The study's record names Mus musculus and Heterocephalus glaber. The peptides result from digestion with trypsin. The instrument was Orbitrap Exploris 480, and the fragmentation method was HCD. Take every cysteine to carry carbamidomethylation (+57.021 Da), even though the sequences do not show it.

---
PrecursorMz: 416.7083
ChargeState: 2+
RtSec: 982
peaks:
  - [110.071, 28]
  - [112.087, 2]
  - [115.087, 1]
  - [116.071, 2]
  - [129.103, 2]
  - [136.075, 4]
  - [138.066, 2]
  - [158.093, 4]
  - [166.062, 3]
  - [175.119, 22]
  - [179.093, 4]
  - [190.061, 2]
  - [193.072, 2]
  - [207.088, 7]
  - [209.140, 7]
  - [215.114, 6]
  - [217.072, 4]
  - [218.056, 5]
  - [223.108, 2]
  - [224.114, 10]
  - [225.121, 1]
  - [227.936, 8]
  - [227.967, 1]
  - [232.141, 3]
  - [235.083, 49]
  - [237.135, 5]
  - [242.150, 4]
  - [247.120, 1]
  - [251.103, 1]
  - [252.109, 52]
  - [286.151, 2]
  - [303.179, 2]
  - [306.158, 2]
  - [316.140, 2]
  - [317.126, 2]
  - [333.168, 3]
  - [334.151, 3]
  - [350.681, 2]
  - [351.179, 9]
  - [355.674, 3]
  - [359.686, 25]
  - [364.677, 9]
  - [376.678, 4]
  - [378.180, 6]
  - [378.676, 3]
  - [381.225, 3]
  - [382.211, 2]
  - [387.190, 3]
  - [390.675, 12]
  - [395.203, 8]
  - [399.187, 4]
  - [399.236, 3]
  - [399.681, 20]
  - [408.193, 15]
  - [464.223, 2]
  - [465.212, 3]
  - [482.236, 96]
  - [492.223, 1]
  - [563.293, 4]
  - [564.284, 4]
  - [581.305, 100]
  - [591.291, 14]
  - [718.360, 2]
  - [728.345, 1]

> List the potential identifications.
NHVSYGR (0.99)

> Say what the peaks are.
581.31 (y5); 482.24 (y4); 252.11 (b2); 235.08 (b2-NH3); 110.07 (imm H); 359.69 (y6(2+)); 175.12 (y1); 408.19 (parent-NH3(2+)); 224.11 (a2); 351.18 (b3); 395.20 (y3); 209.14 (HV-CO internal); 215.11 (y2-NH3); 378.18 (y3-NH3); 237.14 (HV internal); 158.09 (y1-NH3); 563.29 (y5-H2O); 136.08 (imm Y); 564.28 (y5-NH3); 334.15 (b3-NH3); 465.21 (y4-NH3); 232.14 (y2); 333.17 (b3-H2O); 350.68 (y6-H2O(2+)); 112.09 (imm R-NH3); 718.36 (y6); 223.11 (SY-CO internal); 464.22 (y4-H2O); 251.10 (SY internal)

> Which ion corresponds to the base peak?
m/z 581.305 is y5: the last 5 residues (VSYGR), charge 1+.